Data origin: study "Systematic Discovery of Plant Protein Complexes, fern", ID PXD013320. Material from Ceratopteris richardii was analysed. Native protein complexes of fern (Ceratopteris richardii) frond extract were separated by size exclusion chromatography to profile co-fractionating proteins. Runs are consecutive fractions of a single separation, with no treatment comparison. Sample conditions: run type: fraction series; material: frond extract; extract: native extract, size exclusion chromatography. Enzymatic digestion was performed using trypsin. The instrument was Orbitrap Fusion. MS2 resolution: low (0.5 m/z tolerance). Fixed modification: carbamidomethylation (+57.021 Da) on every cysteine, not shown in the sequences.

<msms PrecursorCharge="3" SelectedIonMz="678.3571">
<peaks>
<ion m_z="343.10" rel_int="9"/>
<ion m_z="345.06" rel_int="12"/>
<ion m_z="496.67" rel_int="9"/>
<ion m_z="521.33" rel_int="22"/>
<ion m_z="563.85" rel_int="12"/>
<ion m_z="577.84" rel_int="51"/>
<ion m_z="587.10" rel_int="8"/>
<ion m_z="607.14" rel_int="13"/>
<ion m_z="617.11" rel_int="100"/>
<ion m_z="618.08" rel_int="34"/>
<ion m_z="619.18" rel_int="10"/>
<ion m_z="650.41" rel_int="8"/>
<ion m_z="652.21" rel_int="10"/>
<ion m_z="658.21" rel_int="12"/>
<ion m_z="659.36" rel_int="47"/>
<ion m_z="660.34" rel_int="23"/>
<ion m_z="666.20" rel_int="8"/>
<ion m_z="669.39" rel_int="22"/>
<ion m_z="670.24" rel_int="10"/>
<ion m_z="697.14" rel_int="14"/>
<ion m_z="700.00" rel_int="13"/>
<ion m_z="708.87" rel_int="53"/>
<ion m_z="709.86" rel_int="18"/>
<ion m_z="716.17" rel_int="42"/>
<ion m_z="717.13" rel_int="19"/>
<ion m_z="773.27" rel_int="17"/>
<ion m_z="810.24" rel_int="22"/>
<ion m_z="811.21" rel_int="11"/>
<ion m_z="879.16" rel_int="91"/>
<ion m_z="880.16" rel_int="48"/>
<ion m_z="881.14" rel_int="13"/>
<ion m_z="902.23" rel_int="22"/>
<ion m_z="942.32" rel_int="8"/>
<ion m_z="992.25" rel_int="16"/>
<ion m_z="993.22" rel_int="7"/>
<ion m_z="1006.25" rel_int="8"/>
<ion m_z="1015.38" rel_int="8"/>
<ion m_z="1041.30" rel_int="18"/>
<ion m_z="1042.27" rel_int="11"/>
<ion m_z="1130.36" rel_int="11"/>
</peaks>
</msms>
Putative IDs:
  SEKPTSQLGLIYVPTDER 0.90
PTMs: none | Theoretical neutral mass: 2032.0477 Da | Error: +0.9 ppm | Intensity explained: 66% | Bond coverage: 5 of 17 | Neutral mass: 2032.049 Da | Stretches of unproven order: S1-K3, P4-L10, P14-R18
Ions assigned:
- 617.11: y5
- 716.17: y6
- 879.16: y7
- 992.25: y8
- 496.67: y8++
- 345.06: b3
- 1041.30: b10
- 521.33: b10++
- 577.84: b11++
- 659.36: b12++
- 708.87: b13++
- 650.41: b12-H2O++
- 618.08: y5 M+1
- 717.13: y6 M+1
- 880.16: y7 M+1
- 993.22: y8 M+1
- 1042.27: b10 M+1